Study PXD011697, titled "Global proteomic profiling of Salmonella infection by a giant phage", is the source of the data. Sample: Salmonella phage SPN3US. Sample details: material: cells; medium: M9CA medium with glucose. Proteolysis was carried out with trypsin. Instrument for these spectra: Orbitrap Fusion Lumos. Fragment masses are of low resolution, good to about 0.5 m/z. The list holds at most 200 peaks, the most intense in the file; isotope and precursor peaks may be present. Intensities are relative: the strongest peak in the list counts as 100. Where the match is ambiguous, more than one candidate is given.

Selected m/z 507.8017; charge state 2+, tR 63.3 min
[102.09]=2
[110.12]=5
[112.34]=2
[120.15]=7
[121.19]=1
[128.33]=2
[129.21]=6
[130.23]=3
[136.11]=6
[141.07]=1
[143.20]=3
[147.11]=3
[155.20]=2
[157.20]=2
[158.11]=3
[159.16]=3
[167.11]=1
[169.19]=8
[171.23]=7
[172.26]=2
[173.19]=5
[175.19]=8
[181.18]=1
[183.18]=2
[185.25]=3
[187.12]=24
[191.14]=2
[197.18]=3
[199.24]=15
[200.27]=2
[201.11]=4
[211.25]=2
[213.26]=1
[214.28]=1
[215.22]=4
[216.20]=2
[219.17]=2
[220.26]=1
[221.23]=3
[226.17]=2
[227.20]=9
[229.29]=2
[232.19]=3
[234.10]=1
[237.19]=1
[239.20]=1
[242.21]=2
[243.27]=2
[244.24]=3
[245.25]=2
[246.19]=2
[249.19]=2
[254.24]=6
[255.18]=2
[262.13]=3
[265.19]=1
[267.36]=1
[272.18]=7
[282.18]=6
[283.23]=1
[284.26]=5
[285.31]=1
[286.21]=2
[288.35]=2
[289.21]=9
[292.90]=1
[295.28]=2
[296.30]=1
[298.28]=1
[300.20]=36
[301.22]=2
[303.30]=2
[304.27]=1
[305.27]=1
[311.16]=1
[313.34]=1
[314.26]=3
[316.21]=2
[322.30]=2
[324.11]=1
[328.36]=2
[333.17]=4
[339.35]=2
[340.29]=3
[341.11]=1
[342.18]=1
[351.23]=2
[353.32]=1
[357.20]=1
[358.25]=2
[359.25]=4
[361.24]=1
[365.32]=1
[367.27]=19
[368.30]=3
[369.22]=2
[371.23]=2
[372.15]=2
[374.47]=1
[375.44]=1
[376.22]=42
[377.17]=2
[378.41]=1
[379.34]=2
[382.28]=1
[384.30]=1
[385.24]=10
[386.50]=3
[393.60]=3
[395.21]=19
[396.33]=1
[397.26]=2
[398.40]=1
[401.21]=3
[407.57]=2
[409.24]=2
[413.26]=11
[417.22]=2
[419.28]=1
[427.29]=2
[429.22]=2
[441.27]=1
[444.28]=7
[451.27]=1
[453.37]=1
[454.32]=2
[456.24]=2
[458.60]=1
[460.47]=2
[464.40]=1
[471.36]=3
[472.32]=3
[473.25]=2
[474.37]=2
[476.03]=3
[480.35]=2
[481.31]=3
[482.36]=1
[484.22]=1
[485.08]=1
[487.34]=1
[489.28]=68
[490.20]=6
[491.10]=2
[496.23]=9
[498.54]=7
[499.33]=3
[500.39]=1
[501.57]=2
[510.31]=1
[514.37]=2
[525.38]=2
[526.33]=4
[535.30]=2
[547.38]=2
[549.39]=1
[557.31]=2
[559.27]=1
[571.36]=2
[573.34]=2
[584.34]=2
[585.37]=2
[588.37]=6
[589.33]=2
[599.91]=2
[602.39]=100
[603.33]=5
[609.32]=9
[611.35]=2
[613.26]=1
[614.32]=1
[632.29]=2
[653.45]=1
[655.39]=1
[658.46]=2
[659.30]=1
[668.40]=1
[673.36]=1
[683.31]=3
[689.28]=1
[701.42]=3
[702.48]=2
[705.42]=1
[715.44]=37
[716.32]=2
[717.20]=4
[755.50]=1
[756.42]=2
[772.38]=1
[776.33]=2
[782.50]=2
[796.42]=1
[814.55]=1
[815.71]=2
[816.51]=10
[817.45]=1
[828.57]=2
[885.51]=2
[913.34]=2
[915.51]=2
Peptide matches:
1. EGLILLSGGR | almost certain, 99%
Formula: C44H79N13O14 | Bond coverage: 9 of 9 | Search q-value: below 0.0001 | Precursor neutral mass: 1013.589 Da | Order not shown by the fragments: none
Identified fragments:
- y6, 602.39
- y5, 489.28
- y4, 376.22
- y7, 715.44
- b3, 300.20
- b2, 187.12
- b4-H2O, 395.21
- b4, 413.26
- a4, 385.24
- y3, 289.21
- b2-H2O, 169.19
- y1, 175.19
- b3-H2O, 282.18
- y5 isotope, 490.20
- y6 isotope, 603.33
- b5, 526.33
- y5-H2O, 471.36
- y2, 232.19
- y1-NH3, 158.11
- y8, 828.57
- y7 isotope, 716.32
- y9, 885.51
- y4 isotope, 377.17
- y6-H2O, 584.34
- a1, 102.09
- b4-H2O isotope, 396.33